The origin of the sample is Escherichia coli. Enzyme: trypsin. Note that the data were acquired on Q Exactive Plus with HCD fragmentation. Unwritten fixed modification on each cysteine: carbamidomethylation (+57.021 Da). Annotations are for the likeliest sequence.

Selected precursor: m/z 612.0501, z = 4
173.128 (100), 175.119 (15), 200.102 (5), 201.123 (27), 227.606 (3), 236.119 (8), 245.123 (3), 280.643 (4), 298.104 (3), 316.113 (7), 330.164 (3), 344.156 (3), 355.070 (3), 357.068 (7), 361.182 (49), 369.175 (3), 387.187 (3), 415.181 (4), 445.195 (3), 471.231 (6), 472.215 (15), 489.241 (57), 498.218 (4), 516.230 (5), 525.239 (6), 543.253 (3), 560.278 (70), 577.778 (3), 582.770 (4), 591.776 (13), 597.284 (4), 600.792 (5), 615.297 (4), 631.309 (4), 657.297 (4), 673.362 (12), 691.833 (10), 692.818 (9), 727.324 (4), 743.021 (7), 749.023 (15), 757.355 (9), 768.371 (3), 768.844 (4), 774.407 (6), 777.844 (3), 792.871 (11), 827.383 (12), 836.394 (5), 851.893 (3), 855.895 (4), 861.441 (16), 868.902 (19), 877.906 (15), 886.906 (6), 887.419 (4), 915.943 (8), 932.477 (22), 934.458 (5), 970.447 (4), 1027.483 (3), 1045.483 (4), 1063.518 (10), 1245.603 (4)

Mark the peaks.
{"y1 +R": 175.12, "y3 +GE": 361.18, "y4 +Q": 489.24, "y4^2": 245.12, "y5 +A": 560.28, "y5^2": 280.64, "y6 +L": 673.36, "y7 +T": 774.41, "y8 +S": 861.44, "y9 +A": 932.48, "y10 +M": 1063.52, "y11^2 +H": 600.79, "y15^2": 851.89, "y16^2 +K": 915.94, "y20^3": 749.02, "b2 +TV": 201.12, "b3 +E": 330.16, "b4 +D": 445.20, "b5 +A": 516.23, "b6 +V": 615.30, "b11": 1245.60, "b12^2 +H": 691.83, "b13^2 +M": 757.36, "b14^2 +A": 792.87, "b15^2 +S": 836.39, "b16^2 +T": 886.91, "y3-17": 344.16, "y4-18": 471.23, "y4-17": 472.22, "y4-18^2": 236.12, "y5-17": 543.25, "b5-18": 498.22, "b6-18": 597.28, "b15-18^2": 827.38, "b16-18^2": 877.91, "a2": 173.13, "int. AQ": 200.10, "int. EDA-18": 298.10, "int. EDA": 316.11, "int. VEDA": 415.18}

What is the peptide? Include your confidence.
TVEDAVKEMLEHMASTLAQGER - near certain, 99%

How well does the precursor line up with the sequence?
By calculation the m/z is 612.0492, which means an error of +1.5 ppm.

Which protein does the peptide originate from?
Integration host factor subunit beta (ihfB, P0A6Y3), residues 21 to 42.

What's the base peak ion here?
What appears at m/z 173.128 is a2, namely the first 2 residues (TV), charge 1+, minus CO.

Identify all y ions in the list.
y1, y3, y4, y5, y6, y7, y8, y9, y10, y11, y15, y16 and y20.